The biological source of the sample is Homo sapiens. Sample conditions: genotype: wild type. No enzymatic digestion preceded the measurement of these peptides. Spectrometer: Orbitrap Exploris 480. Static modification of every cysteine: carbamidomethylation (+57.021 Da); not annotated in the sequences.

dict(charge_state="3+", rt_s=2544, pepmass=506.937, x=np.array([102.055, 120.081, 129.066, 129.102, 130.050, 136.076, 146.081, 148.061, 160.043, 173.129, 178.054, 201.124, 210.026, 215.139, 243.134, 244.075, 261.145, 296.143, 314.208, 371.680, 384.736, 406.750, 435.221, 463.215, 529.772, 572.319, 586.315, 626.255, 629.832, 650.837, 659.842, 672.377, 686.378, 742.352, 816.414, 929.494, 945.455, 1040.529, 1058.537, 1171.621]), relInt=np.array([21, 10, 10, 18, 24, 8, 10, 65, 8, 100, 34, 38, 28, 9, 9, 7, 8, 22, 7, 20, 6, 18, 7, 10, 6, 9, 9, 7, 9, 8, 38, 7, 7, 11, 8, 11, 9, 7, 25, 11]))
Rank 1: SLLEDKEKVSELE (good, 90%)
Modifications: none
Monoisotopic mass: 1517.7825 Da
Species: Homo sapiens
Measured neutral mass: 1517.789 Da
Residues the ladder does not order: S1-L2, E4-K6, E7-E11
Assignments: 102.06 [immonium E], 130.05 [y1-H2O], 148.06 [y1], 173.13 [a2], 201.12 [b2], 243.13 [y2-H2O], 261.15 [y2], 314.21 [b3], 529.77 [y9-H2O²⁺], 629.83 [b11²⁺], 650.84 [y11-H2O²⁺], 659.84 [y11²⁺], 686.38 [b6], 1058.54 [y9-H2O]